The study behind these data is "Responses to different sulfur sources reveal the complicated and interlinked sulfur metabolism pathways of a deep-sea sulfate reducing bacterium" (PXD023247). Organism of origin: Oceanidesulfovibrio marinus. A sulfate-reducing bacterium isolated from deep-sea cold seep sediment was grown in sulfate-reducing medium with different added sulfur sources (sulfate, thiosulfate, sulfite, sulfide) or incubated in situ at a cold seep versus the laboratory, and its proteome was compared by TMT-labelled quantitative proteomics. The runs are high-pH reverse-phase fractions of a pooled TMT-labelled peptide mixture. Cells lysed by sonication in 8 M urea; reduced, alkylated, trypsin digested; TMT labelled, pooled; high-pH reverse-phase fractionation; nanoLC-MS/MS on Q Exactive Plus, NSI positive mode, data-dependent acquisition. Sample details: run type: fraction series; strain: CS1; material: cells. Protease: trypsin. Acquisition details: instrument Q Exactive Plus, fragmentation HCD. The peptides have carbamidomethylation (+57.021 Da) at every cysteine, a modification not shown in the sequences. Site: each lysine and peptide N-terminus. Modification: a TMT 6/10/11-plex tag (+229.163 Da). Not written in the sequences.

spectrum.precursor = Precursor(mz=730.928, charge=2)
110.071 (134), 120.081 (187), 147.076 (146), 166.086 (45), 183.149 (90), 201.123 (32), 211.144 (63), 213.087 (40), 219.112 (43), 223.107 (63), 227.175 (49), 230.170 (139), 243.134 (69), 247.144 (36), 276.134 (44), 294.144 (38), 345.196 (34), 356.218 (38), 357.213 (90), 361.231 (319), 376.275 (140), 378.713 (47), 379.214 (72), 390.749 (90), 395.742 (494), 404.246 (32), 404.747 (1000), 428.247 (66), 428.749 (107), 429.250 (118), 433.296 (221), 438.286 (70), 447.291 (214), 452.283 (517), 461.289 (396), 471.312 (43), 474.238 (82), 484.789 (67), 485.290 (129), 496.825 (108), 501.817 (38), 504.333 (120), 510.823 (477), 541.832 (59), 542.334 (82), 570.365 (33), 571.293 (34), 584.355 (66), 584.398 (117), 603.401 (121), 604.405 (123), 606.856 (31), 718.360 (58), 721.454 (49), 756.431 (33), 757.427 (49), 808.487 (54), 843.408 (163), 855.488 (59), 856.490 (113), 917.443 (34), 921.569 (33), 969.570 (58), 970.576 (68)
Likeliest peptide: IGAIHSIVFAGF
Confidence in the match: 0.99
Calculated mass: 1459.8390 Da | Intensity explained: 52% | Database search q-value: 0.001 | Organism: Oceanidesulfovibrio marinus | Specificity: one end was not made by the enzyme | Order taken from the database: I1-A3
Peak annotations:
- 110.071: imm(H)
- 120.081: imm(F)
- 166.086: y1
- 201.123: internal SI
- 219.112: internal FA
- 223.107: y2
- 230.170: intact tag
- 247.144: internal VF
- 276.134: y3-H2O
- 294.144: y3
- 395.742: b6-H2O++
- 404.747: b6++
- 452.283: b7-H2O++
- 461.289: b7++
- 471.312: b3
- 501.817: b8-H2O++
- 510.823: b8++
- 584.355: b9++
- 584.398: b4
- 721.454: b5
- 808.487: b6
- 921.569: b7